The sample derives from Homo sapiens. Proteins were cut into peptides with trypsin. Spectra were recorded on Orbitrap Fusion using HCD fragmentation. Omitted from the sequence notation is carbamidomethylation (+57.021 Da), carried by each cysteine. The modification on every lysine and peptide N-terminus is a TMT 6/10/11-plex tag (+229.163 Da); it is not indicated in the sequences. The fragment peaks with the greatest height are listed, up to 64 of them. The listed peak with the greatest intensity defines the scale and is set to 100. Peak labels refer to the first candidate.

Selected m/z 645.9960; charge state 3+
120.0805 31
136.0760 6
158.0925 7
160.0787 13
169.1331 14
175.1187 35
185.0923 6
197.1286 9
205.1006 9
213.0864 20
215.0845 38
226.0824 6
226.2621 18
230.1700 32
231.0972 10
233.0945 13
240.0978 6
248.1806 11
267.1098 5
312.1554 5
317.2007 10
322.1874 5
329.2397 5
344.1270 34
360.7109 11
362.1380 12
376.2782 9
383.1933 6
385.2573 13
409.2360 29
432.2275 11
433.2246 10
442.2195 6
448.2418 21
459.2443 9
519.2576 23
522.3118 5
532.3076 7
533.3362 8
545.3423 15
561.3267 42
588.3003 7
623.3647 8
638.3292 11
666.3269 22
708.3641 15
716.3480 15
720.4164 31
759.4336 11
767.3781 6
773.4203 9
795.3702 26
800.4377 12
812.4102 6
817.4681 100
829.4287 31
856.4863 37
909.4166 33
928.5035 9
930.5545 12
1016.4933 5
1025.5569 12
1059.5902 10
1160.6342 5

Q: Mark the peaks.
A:
m/z 561.3267: b(3)
m/z 856.4863: y(8)
m/z 175.1187: y(1)
m/z 230.1700: whole tag
m/z 448.2418: b(2)
m/z 708.3641: b(4)
m/z 545.3423: y(5)
m/z 759.4336: y(7)
m/z 317.2007: b(1)
m/z 533.3362: a(3)
m/z 158.0925: y(1)-NH3
m/z 1016.4933: b(7)-CH4SO

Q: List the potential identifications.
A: SMLM[Oxidation]EQDPDVAVTVR
Match confidence: 99%

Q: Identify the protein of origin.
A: Nucleolar complex protein 3 homolog (NOC3L, Q8WTT2), residues 241 to 255.

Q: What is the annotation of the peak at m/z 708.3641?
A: The ion b(4) accounts for m/z 708.3641: the first 4 residues (SMLM), charge 1+.

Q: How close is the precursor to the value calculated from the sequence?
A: Error in ppm: +0.9 (calculated m/z 645.9954).